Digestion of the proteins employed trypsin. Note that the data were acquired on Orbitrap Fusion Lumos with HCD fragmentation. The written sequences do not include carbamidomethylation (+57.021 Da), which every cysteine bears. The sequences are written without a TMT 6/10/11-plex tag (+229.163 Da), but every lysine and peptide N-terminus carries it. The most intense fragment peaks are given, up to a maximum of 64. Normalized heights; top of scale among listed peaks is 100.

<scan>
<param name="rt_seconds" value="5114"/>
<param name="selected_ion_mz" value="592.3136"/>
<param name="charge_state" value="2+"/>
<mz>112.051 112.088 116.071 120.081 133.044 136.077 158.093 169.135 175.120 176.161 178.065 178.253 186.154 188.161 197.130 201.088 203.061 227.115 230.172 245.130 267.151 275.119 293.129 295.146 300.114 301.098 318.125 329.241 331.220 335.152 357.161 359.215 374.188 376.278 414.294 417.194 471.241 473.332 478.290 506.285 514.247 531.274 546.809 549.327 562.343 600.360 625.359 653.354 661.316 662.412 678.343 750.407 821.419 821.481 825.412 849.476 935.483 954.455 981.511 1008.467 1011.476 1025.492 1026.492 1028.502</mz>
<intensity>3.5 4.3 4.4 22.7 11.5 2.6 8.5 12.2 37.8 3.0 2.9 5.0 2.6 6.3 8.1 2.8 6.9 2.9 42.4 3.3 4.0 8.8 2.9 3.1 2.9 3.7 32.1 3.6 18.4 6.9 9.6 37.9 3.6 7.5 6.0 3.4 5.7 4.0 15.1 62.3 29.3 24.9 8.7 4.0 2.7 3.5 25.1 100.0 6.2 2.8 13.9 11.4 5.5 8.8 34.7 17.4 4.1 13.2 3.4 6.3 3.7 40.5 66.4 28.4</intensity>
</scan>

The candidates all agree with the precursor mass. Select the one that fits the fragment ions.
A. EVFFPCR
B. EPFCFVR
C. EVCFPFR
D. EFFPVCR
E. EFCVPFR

Chosen: D (EFFPVCR). The b and y ion matches total 5 for A, 3 for B, 3 for C, 10 for D and 5 for E.

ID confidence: 99%
Fragment annotation: Imm-R-NH3 (112.088), Imm-F (120.081), Imm-C(cam) (133.044), y1-NH3 (158.093), internal-PV-CO (169.135), y1 (175.120), internal-PV (197.130), intact tag (230.172), internal-FP (245.130), internal-FF-CO (267.151), internal-FF (295.146), y2-NH3 (318.125), a1 (331.220), y2 (335.152), internal-PVC (357.161), b1 (359.215), y3-NH3 (417.194), a2 (478.290), b2 (506.285), y4-NH3 (514.247), y4 (531.274), a3 (625.359), b3 (653.354), y5-NH3 (661.316), y5 (678.343), b4 (750.407), a5 (821.481), y6 (825.412), b5 (849.476)